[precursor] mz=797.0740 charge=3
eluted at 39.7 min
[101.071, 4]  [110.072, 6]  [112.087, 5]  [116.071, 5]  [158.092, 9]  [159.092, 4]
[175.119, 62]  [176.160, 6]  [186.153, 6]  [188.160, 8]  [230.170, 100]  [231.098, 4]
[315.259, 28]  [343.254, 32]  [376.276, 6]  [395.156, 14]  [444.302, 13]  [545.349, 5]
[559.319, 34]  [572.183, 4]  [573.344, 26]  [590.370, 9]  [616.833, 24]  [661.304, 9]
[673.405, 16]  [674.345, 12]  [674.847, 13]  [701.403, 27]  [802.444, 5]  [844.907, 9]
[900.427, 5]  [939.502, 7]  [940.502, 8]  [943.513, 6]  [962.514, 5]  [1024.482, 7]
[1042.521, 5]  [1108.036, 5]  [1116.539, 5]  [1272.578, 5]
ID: [+229.1629]-ITEQPEDDDVK[+229.1629]GQWDR
Match confidence: 99%
Other candidates: nothing close
Mods: a TMT 6/10/11-plex tag on the N-terminus and a TMT 6/10/11-plex tag on K11 | Mass error: +1.6 ppm | Bond coverage: 9 of 15 | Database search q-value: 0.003 | From protein: Ryanodine receptor 1 (Ryr1, E9PZQ0) | Protein positions: 4686-4701 | Taxon: Mus musculus | Observed mass: 2388.200 Da | Termini: one end was not made by the enzyme | Residues whose order the peaks leave open: P5-D7, V10-K11, G12-D15
Peak labels:
[101.071, 4](imm. Q)  [110.072, 6](n/a)  [112.087, 5](imm. R-NH3)  [116.071, 5](n/a)  [158.092, 9](y1-NH3)  [159.092, 4](imm. W)
[175.119, 62](y1)  [176.160, 6](n/a)  [186.153, 6](n/a)  [188.160, 8](n/a)  [230.170, 100](intact tag)  [231.098, 4](int TE)
[315.259, 28](a1)  [343.254, 32](b1)  [376.276, 6](n/a)  [395.156, 14](n/a)  [444.302, 13](b2)  [545.349, 5](a3)
[559.319, 34](y7(2+))  [572.183, 4](int PEDDD)  [573.344, 26](b3)  [590.370, 9](n/a)  [616.833, 24](y8(2+))  [661.304, 9](y5)
[673.405, 16](a4)  [674.345, 12](y9(2+))  [674.847, 13](y9(2+) isotope)  [701.403, 27](b4)  [802.444, 5](n/a)  [844.907, 9](y12(2+))
[900.427, 5](y13-NH3(2+))  [939.502, 7](n/a)  [940.502, 8](n/a)  [943.513, 6](n/a)  [962.514, 5](n/a)  [1024.482, 7](n/a)
[1042.521, 5](b7)  [1108.036, 5](n/a)  [1116.539, 5](n/a)  [1272.578, 5](b9)

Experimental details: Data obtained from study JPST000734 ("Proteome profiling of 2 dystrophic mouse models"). Organism: Mus musculus. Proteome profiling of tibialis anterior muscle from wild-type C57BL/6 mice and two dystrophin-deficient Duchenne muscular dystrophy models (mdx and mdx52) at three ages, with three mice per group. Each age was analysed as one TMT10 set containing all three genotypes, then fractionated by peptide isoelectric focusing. The sample: strain: C57BL/6 background; material: tibialis anterior muscle; health: mixed: healthy and Duchenne muscular dystrophy models; time: 16 weeks of age; multiplexed genotypes: wild type, mdx, mdx52 (3 mice each); fraction: IEF fraction 17. The digestion used trypsin. Spectra were recorded on Q Exactive using HCD fragmentation.